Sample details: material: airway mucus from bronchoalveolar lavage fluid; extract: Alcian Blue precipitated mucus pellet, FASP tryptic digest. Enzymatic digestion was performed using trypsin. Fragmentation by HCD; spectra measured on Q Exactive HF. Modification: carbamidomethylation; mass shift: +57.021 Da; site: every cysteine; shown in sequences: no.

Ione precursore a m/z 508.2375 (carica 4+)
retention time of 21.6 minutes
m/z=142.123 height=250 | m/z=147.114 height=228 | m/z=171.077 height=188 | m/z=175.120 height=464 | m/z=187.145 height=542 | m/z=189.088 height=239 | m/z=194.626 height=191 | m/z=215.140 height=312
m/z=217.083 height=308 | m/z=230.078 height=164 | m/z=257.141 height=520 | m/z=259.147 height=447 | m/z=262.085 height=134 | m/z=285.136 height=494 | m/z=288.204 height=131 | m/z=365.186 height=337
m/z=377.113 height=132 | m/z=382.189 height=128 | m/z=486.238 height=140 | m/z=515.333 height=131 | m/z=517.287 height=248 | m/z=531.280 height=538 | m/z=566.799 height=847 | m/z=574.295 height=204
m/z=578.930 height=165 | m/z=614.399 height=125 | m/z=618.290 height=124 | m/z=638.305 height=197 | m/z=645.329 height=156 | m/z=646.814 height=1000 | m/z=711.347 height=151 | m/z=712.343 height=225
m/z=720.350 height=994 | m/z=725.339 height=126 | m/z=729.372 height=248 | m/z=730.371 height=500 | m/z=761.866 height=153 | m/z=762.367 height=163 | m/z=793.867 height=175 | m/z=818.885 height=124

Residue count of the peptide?
Peptide length = 17 residues.

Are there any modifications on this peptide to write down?
Yes. Mods: oxidation on M5.

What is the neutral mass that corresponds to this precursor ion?
2028.921 Da, where the mass equals 4 times (m/z − 1.00728).

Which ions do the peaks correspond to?
y1: 175.120
y3^2: 194.626
y4: 517.287
y4^2: 259.147
y6: 729.372
y6^2: 365.186
y9^2: 531.280
y10^2: 566.799
y11^2: 646.814
y12^2: 720.350
y13^2: 793.867
b2: 215.140
y6-NH3: 712.343
y11-NH3^2: 638.305
y13-CH4SO^2: 761.866
a2: 187.145
int TD-CO: 189.088
int TD: 217.083
int DN: 230.078
int NM(+15.99): 262.085
int DNM(+15.99): 377.113
y13-CH4SO^2 M+1: 762.367

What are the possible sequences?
{"ITDNM(+15.99)FCAGFKPDEGRR": "99%"}

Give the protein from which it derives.
Prothrombin (F2, F7BFJ1), residues 544 to 560.

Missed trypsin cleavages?
Yes: after R16 (1 in all).

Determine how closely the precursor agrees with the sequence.
From the calculated m/z, 508.2359, an error of +3.1 ppm follows.

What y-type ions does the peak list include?
y1, y3, y4, y6, y9, y10, y11, y12 and y13.